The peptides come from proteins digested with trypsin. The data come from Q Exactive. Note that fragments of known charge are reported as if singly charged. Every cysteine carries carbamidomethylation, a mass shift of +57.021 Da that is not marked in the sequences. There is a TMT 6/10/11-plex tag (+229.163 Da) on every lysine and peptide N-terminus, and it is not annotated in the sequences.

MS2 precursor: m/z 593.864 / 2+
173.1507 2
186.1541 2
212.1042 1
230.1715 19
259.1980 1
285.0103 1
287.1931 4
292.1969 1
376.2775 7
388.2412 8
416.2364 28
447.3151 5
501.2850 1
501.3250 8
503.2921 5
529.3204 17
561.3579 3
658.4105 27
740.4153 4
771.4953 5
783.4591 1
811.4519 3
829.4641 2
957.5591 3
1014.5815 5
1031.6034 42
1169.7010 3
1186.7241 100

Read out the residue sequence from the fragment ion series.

A precursor at m/z 593.864 with charge 2+ means a neutral mass of 1185.713 Da.

Reading the y ions from the C-terminus, with water plus a proton (19.018) as the start:
y1 376.2775: +357.2597 = K(+229.16)
y2 447.3151: +71.0376 = A
y3 561.3579: +114.0428 = N
y4 658.4105: +97.0526 = P
y5 771.4953: +113.0848 = L/I
Going from the last y ion to the whole peptide (MH+): 415.23 = a gap that fits W, or A + D, or E + G, after taking off the terminal +229.16 (order open)

b series, reading in from the N-terminus, initial value a proton (1.007):
b1 287.1931: +286.1858 = G with the terminal +229.16
b2 416.2364: +129.0433 = E
b3 529.3204: +113.0840 = L/I
b5 740.4153: +211.0949 = a gap that fits N + P (order open)
b6 811.4519: +71.0366 = A
Going from the last b ion to the whole peptide (MH+ minus water): 357.26 = K(+229.16)

With a calculated mass of 1185.712 Da, GELPNAK is the matched peptide. The mass differences alone cannot distinguish L from I.

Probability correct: 0.99
Explained peaks: cleaved tag (230.17), a1 (259.20), b1 (287.19), y1 (376.28), a2 (388.24), b2 (416.24), y2 (447.32), a3 (501.33), b3 (529.32), y3 (561.36), y4 (658.41), b5 (740.42), y5 (771.50), a6 (783.46), b6 (811.45), prec (1186.72)